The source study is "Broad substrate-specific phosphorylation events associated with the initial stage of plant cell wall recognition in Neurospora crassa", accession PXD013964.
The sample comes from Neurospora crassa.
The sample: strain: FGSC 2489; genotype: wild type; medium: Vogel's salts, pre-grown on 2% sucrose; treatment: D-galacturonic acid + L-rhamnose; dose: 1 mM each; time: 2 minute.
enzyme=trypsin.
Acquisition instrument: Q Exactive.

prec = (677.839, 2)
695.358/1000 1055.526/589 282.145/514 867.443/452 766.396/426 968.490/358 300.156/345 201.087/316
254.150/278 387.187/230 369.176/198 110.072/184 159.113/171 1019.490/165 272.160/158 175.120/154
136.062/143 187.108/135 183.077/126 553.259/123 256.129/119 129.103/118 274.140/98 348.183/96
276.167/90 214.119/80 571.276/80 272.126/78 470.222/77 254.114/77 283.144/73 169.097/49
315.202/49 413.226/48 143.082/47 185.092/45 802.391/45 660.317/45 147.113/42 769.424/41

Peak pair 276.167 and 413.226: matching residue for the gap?
The spacing comes out at 137.059. That corresponds to histidine (H), residue mass 137.059.

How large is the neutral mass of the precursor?
Applying (m/z − 1.00728) × 2 yields 1353.663 Da.

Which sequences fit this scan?
[Acetyl]-ASVSTTAPNAHTR (very high)

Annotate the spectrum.
y1 at 175.12; y2 at 276.17; y3 at 413.23; y6 at 695.36; y6++ at 348.18; y7 at 766.40; y8 at 867.44; y9 at 968.49; y10 at 1055.53; b2 at 201.09; b3 at 300.16; b4 at 387.19; b7 at 660.32; b2-H2O at 183.08; b3-H2O at 282.15; b4-H2O at 369.18; b5-H2O at 470.22; b6-H2O at 571.28; a3 at 272.16; internal SV-CO at 159.11; internal AP at 169.10; internal SV at 187.11; internal SVS-H2O at 256.13; internal SVS at 274.14; imm H at 110.07